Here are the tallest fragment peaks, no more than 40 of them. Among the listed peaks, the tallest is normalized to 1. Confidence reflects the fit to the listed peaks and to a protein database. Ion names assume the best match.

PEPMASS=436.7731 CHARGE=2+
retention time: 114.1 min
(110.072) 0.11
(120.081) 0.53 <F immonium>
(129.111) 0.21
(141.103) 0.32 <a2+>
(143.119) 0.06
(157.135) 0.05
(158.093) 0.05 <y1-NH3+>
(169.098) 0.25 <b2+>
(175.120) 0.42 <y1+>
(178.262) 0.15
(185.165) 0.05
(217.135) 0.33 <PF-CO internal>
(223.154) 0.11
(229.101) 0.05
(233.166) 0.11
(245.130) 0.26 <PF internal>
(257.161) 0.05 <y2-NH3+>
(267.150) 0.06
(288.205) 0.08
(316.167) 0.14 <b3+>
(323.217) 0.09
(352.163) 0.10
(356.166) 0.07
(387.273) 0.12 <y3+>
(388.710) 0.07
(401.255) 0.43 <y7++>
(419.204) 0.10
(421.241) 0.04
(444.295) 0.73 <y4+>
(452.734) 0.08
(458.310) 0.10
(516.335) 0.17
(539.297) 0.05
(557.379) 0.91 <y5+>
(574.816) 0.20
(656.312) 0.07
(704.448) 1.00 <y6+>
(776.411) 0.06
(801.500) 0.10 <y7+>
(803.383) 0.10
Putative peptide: APFLGLVR, 99%
Chemical formula: C42H69N11O9
Bond coverage: 6 of 7
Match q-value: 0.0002
Source protein: Probable luciferase protein (RHE_PD00319, Q8KIL4)
Species: Rhizobium etli

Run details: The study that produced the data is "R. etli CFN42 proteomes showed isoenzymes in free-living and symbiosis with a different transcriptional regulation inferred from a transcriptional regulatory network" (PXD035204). Sample species: Rhizobium etli CFN 42. Conditions of this sample: strain: CFN42; material: bacteroids from root nodules; setting: symbiosis with Phaseolus vulgaris; time: 18 days post-inoculation. The proteins had been digested by trypsin. Fragmentation was carried out by HCD, with LTQ as the instrument.